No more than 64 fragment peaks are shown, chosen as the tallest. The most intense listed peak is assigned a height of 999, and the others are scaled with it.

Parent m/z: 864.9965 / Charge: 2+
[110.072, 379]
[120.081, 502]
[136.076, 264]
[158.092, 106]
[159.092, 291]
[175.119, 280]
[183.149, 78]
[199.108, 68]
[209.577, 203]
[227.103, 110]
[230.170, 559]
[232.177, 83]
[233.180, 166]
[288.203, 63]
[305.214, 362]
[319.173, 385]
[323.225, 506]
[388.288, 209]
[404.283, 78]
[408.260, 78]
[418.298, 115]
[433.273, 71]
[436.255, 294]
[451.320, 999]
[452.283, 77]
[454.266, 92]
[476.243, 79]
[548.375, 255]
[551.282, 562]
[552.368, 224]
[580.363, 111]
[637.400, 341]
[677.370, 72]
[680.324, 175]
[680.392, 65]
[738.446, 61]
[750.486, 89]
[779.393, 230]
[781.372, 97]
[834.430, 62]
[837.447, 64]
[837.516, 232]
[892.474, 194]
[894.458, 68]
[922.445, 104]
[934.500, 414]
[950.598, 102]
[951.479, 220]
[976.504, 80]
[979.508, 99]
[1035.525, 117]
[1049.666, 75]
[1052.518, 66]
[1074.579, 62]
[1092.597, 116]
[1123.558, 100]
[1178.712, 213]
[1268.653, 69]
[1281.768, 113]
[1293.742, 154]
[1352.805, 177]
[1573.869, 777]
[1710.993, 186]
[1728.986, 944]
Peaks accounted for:
imm(W)	159.092
cleaved tag	305.214
a1	408.260
b1	436.255
y1	451.320
b2	551.282
y2	637.400
b3	680.324
y3	750.486
b4	779.393
y4	837.516
b5	892.474
y5	950.598
b6	979.508
y6	1049.666
b7-18	1074.579
b7	1092.597
y7	1178.712
y8	1293.742
precursor	1728.986
Assignment: (tmtpro)-MN(deam)EVISLWK(tmtpro) (99%)
Mods: a TMTpro tag on the N-terminus, deamidation on N2 and a TMTpro tag on K9; Formula: C67[13C]14H131N13[15N]4O21S; Calculated mass: 1727.9777 Da; Mass error: +0.4 ppm; Share of listed intensity explained: 41%; Bonds covered: 8 of 8; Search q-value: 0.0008; Taxon: Python bivittatus; Precursor neutral mass: 1727.978 Da

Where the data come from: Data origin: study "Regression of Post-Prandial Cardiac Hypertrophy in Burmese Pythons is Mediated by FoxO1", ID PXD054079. organism=Python bivittatus. Sample details: material: heart ventricle tissue; mixed: pooled feeding timepoints (TMT multiplex). Proteolysis: trypsin. Mass spectrometer used: Q Exactive HF-X. Processing: isotope clusters collapsed and converted to charge 1; other peaks left as measured.